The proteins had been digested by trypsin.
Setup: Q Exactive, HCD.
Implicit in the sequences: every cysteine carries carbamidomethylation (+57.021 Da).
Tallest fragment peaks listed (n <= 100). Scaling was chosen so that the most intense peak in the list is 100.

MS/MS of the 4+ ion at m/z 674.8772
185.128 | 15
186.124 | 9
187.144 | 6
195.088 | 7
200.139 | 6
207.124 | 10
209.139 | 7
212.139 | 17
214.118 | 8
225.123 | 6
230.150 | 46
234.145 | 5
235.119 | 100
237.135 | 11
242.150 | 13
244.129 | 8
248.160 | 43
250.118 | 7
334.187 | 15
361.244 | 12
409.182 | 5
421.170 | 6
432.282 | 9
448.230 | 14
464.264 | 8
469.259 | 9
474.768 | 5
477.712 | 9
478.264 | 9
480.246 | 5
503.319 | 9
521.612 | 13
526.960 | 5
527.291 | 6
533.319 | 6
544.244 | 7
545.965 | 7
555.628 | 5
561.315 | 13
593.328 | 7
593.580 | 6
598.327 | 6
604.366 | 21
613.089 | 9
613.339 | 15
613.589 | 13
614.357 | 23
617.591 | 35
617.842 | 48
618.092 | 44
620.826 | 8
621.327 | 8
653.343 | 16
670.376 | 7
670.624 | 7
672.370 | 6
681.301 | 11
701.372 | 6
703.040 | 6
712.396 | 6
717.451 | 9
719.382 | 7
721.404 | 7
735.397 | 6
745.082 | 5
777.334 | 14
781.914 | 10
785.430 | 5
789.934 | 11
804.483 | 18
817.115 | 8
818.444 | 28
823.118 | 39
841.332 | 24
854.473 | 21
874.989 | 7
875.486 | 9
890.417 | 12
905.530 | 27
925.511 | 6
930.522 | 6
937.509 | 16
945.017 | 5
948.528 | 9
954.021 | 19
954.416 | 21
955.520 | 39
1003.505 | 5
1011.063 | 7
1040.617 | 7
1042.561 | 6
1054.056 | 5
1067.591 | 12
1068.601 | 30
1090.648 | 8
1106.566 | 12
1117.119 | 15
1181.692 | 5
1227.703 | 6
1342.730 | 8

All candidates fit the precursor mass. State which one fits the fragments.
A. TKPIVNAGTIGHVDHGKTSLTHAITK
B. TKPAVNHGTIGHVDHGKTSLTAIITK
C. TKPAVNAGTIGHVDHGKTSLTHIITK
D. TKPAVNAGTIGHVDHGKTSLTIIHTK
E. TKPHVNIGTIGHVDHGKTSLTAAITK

Answer: E
Matched ions (b and y): 7 for A, 5 for B, 6 for C, 5 for D and 30 for E.

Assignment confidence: very strong
Identified fragments: 617.842 y24++++ isotope, 230.150 b2, 618.092 y24++++ 2nd isotope, 248.160 y2, 823.118 y24+++, 617.591 y24++++, 818.444 y16++, 905.530 y9, 614.357 y12++, 604.366 y6, 954.021 y19++, 804.483 y8, 212.139 b2-H2O, 334.187 int PHV, 1117.119 y22++, 448.230 int PHVN, 561.315 int PHVNI, 1067.591 y21++, 361.244 y3, 789.934 y15++, 717.451 y7, 875.486 y17++ isotope, 948.528 b9, 432.282 y4, 503.319 y5, 817.115 b24+++, 1342.730 y13, 244.129 int TAA, 464.264 b4, 1090.648 y11, 670.376 p-H2O++++, 670.624 p-NH3++++, 721.404 y14++, 874.989 y17++, 545.965 y16+++, 593.328 y23++++, 735.397 b14++, 1227.703 y12, 925.511 y18++, 712.396 y14-H2O++, 527.291 y15+++ isotope, 930.522 b9-H2O, 593.580 y23++++ isotope, 474.768 b9++, 409.182 int GHVD, 745.082 y22+++, 945.017 y19-H2O++, 526.960 y15+++